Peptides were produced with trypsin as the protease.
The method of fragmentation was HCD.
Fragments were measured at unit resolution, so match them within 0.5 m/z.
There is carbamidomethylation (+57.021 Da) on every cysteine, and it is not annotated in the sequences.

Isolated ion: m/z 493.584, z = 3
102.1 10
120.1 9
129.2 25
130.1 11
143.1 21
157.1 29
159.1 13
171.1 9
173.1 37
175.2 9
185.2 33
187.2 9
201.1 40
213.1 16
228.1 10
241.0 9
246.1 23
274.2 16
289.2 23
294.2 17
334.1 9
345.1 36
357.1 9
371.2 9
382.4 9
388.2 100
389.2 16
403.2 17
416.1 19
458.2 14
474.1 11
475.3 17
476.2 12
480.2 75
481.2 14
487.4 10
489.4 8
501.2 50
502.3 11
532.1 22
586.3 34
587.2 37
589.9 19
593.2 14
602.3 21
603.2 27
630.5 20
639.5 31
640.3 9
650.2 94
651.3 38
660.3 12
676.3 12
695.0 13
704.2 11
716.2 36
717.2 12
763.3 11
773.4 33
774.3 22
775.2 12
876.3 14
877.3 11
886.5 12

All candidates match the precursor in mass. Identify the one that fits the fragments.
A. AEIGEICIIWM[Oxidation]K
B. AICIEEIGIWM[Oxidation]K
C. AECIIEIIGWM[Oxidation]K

Option B.

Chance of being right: 99%
Matched peaks: 157.1 a2+; 159.1 W immonium; 185.2 b2+; 294.2 y2+ or b5++; 345.1 b3+; 382.4 y6++; 458.2 b4+; 480.2 y3+; 481.2 y3+ isotope; 587.2 b5+; 593.2 y4+ or b10++; 650.2 y5+; 651.3 y5+ isotope; 704.2 y11++; 716.2 b6+; 717.2 b6+ isotope; 763.3 y6+